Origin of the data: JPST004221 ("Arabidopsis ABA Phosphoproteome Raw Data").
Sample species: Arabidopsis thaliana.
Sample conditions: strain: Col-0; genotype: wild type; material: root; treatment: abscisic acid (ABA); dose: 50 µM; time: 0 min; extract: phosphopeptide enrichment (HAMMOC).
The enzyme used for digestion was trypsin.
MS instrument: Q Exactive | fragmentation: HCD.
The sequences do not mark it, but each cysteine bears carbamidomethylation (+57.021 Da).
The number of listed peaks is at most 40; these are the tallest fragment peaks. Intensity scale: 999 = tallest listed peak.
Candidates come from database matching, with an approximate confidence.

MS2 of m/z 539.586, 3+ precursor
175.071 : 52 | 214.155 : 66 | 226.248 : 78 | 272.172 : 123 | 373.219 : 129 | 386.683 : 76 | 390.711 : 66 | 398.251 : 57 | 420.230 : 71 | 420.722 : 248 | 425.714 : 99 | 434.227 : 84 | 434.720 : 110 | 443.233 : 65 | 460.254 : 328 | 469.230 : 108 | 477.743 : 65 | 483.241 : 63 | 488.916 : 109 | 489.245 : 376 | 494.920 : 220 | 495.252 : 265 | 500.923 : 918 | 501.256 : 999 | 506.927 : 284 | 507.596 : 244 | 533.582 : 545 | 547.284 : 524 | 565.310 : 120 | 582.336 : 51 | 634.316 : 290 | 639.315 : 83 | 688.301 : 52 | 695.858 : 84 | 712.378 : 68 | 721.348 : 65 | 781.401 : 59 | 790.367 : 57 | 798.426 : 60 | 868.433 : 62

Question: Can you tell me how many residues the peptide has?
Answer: A total of 14 residues.

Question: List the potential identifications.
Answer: QLRPSFS(+79.97)SSSSTPR [90%] or QLRPSFSS(+79.97)SSSTPR [10%]
Too few site-determining ions to place the modification firmly.

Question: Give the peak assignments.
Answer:
* 175.071 = SS internal
* 214.155 = a(2)
* 272.172 = y(2)
* 373.219 = y(3)
* 398.251 = b(3)
* 460.254 = y(4)
* 506.927 = parent-H3PO4^3
* 533.582 = parent-H2O^3
* 547.284 = y(5)
* 565.310 = b(5)-NH3
* 582.336 = b(5)
* 634.316 = y(6)
* 639.315 = y(12)-H3PO4^2
* 688.301 = y(12)^2
* 695.858 = y(13)-H3PO4^2
* 712.378 = b(6)-NH3
* 721.348 = y(7)
* 790.367 = y(8)-H3PO4
* 798.426 = b(7)-H3PO4

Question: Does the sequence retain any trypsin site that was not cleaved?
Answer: None.

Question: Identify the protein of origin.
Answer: CASP-like protein 4A1 (At5g40300, Q9FNE8), residues 98 to 111 (other genes whose proteins hold it: 2).

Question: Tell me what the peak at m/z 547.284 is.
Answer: The m/z 547.284 peak is y(5), meaning the last 5 residues (SSTPR), charge 1+.

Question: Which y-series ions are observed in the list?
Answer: y2, y3, y4, y5, y6, y7 and y12.